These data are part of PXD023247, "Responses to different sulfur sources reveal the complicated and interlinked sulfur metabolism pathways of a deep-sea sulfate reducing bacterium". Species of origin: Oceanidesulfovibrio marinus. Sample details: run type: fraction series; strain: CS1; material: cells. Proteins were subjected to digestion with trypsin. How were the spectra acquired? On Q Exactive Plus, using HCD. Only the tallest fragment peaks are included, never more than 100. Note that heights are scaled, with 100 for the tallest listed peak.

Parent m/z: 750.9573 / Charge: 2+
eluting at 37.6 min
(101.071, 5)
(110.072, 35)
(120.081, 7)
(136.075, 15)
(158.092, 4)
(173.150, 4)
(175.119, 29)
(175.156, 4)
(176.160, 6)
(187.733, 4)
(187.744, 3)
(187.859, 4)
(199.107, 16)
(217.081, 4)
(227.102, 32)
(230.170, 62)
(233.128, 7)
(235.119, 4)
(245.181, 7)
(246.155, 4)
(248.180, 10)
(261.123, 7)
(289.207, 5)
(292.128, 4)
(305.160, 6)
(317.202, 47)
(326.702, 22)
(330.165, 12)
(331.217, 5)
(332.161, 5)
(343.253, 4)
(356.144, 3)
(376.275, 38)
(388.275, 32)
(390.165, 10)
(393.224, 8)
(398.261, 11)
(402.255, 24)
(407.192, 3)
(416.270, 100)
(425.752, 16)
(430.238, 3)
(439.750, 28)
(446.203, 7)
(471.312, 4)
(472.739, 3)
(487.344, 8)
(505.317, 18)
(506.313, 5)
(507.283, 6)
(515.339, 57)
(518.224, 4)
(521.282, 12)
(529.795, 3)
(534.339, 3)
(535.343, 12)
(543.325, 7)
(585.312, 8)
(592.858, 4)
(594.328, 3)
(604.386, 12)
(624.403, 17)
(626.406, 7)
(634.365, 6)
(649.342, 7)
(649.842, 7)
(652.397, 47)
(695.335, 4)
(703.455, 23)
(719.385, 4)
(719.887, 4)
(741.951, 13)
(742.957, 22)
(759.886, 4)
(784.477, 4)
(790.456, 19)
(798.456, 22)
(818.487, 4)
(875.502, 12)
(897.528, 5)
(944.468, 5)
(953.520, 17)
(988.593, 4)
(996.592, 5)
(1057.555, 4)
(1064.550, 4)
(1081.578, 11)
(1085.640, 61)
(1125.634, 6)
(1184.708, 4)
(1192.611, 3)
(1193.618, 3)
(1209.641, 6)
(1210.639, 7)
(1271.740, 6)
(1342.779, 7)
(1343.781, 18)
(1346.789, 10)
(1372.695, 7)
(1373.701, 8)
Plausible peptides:
  [TMT6plex]-SVPLGDVVEK[TMT6plex], confident, 99%
Modified residues: a TMT 6/10/11-plex tag on the N-terminus and a TMT 6/10/11-plex tag on K10 | Calculated mass: 1499.8965 Da | Mass error: +2.4 ppm | Bond coverage: 9 of 9 | From protein: Diadenylate cyclase (dacA, A0A6P1ZIA3) | Organism: Oceanidesulfovibrio marinus
Peak identities: 230.17 -> whole tag, 289.21 -> a1, 317.20 -> b1, 376.28 -> y1, 388.28 -> a2, 398.26 -> b2-18, 416.27 -> b2, 505.32 -> y2, 543.33 -> y8^2, 592.86 -> y9^2, 604.39 -> y3, 626.41 -> b4, 703.46 -> y4, 741.95 -> prec-18^2, 798.46 -> b6, 818.49 -> y5, 875.50 -> y6, 897.53 -> b7, 988.59 -> y7, 996.59 -> b8, 1085.64 -> y8, 1125.63 -> b9, 1184.71 -> y9